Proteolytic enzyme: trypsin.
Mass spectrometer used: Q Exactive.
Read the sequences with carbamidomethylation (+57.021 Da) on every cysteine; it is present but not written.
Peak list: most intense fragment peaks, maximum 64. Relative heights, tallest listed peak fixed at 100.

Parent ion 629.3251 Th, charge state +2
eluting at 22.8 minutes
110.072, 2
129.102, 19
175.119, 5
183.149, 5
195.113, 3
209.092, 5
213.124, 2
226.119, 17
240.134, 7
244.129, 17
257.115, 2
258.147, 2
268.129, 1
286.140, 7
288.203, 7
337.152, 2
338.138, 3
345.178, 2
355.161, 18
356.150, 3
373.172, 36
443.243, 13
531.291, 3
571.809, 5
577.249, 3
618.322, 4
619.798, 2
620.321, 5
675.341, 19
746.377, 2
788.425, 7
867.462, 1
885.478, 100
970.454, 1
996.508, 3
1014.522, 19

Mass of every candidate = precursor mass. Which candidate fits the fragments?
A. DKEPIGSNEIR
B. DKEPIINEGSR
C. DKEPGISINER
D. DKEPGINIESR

DKEPIGSNEIR, choice A. Counting the matched b and y ions gives 13 for A, 10 for B, 10 for C and 11 for D.

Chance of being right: 0.99
Interpreted peaks:
y1	175.119
b2-18	226.119
int KE-18	240.134
b2	244.129
int KE	258.147
y2	288.203
a3	345.178
b3-18	355.161
b3	373.172
y8^2	443.243
y4	531.291
y10^2	571.809
y5	618.322
prec-18^2	620.321
y6	675.341
y7	788.425
y8-18	867.462
y8	885.478
b9	970.454
y9-18	996.508
y9	1014.522